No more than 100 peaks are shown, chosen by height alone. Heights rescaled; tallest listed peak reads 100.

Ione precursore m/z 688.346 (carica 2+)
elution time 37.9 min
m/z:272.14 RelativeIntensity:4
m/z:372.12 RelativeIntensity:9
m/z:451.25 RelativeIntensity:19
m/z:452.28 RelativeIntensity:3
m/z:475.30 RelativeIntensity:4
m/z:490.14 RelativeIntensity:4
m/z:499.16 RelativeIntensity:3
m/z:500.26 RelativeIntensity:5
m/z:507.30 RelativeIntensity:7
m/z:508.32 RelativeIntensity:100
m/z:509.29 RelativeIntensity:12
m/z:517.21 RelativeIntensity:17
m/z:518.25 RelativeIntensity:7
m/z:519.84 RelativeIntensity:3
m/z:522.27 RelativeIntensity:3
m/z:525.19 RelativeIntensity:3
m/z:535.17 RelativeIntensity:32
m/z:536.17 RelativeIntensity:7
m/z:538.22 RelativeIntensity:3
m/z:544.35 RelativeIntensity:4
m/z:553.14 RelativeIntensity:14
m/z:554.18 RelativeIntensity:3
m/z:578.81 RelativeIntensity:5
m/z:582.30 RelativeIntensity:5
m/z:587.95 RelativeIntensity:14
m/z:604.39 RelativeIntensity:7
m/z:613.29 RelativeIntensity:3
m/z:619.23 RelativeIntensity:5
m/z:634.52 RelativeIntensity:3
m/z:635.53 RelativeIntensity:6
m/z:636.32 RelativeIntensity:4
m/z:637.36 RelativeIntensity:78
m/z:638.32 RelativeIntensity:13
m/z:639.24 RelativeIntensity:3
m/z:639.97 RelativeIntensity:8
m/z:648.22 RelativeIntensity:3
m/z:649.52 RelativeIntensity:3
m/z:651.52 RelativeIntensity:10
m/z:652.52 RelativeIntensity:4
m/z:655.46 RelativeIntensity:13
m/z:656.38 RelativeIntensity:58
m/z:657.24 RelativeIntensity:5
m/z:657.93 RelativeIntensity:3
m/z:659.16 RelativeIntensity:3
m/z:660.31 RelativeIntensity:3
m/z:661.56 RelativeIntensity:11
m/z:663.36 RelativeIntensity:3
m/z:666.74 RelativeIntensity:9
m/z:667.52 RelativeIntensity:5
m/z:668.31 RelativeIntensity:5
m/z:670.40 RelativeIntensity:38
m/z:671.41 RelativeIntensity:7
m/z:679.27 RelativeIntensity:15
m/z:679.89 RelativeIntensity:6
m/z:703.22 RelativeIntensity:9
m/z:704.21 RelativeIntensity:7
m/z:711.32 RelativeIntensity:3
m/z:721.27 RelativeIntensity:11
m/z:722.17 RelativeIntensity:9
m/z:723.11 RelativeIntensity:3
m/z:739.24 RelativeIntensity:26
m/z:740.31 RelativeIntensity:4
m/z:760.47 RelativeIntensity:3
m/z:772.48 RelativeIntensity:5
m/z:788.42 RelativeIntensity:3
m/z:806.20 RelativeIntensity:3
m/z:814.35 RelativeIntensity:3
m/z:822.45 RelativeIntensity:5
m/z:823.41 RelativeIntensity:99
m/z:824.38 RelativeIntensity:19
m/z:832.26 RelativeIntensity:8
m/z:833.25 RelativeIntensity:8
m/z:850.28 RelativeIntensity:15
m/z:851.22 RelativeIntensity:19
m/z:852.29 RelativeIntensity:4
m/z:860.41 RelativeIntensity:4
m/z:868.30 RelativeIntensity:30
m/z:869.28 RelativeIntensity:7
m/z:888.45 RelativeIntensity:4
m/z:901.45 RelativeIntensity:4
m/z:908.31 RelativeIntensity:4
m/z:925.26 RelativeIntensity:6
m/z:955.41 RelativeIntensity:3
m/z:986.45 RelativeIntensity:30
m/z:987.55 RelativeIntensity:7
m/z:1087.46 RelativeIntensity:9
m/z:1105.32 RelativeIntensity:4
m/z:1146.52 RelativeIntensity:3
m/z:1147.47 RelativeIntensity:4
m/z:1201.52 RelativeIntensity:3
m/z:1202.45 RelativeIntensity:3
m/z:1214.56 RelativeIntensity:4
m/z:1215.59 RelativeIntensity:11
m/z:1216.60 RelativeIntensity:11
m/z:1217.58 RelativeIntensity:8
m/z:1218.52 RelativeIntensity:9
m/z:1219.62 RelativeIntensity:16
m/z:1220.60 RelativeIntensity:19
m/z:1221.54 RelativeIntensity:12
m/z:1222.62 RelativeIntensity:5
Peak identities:
372.12  b4-H2O
451.25  y1
452.28  y1 13C
508.32  y2
509.29  y2 13C
525.19  a5
535.17  b5-H2O
553.14  b5
554.18  b5 13C
587.95  y7 2+
637.36  y3
638.32  y3 13C
679.27  parent-H2O 2+
721.27  b6-H2O
739.24  b6
740.31  b6 13C
823.41  y4
824.38  y4 13C
850.28  b7-H2O
851.22  b7-NH3
852.29  b7-NH3 13C
868.30  b7
869.28  b7 13C
908.31  b8-NH3
925.26  b8
986.45  y5
987.55  y5 13C
1087.46  y6
Peptide call: NSSTYWEGK(tmtpro), 99%
Modifications: a TMTpro tag on K9
Elemental formula: C55[13C]7H91N13[15N]2O20
Theoretical neutral mass: 1374.6740 Da
Cleavages seen: 7 of 8
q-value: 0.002
Organism: Homo sapiens

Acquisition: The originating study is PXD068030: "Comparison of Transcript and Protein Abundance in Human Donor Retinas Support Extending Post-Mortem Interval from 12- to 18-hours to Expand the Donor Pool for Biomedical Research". The biological material was derived from Homo sapiens. The study tested whether extending the post-mortem interval from 12 to 18 hours changes transcript and protein abundance in human donor retinas. Paired eyes from 7 donors were used: the right eye retina was preserved at 12 hours and the left eye at 18 hours. Proteins were measured by TMTpro 16-plex quantitative proteomics, with all samples in one multiplex split into high-pH fractions. The sample: material: retina (macular punch inferior to fovea); mixed in multiplex: post-mortem interval 12 h and 18 h, 7 donors; fraction: high pH fraction 20% acetonitrile. For digestion, trypsin was used. The spectra come from Orbitrap Eclipse, and fragmentation was by CID. Low-resolution MS/MS; allow 0.5 m/z on fragment masses.